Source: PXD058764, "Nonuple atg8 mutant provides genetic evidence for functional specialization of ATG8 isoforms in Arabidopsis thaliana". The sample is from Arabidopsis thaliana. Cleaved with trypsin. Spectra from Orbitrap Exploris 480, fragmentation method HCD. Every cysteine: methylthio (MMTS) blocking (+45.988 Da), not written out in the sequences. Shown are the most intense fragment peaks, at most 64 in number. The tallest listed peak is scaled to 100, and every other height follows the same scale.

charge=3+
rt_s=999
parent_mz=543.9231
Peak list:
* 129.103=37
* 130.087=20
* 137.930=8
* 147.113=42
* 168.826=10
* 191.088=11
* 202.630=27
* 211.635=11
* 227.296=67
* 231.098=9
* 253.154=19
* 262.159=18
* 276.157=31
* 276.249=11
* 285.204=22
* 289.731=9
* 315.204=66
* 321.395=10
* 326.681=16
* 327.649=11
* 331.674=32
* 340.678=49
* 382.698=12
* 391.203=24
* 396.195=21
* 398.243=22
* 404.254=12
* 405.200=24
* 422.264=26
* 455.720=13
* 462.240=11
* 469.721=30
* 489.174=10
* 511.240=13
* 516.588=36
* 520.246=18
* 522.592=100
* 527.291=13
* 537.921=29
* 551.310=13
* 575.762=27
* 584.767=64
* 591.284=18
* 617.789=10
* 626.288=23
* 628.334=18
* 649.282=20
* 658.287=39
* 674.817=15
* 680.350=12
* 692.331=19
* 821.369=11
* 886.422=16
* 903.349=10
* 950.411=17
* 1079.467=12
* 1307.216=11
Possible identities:
#1 RKHEEEETEM(+15.99)PAK: 99%
Modifications: oxidation on M10
Calculated mass: 1628.7464 Da
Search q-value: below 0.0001
Peaks accounted for: 147.113 is y1, 315.204 is y3, 462.240 is y4, 591.284 is y5, 692.331 is y6, 821.369 is y7, 950.411 is y8, 1079.467 is y9, 285.204 is b2, 422.264 is b3, 211.635 is b3++, 551.310 is b4, 276.157 is b4++, 680.350 is b5, 340.678 is b5++, 405.200 is b6++, 469.721 is b7++, 520.246 is b8++, 584.767 is b9++, 658.287 is b10++, 129.103 is y1-H2O, 130.087 is y1-NH3, 398.243 is y4-CH4SO, 628.334 is y6-CH4SO, 886.422 is y8-CH4SO, 404.254 is b3-H2O, 202.630 is b3-H2O++, 331.674 is b5-H2O++, 396.195 is b6-H2O++, 511.240 is b8-H2O++, 575.762 is b9-H2O++, 649.282 is b10-H2O++, 522.592 is parent-CH4SO+++, 537.921 is parent-H2O+++, 231.098 is internal ET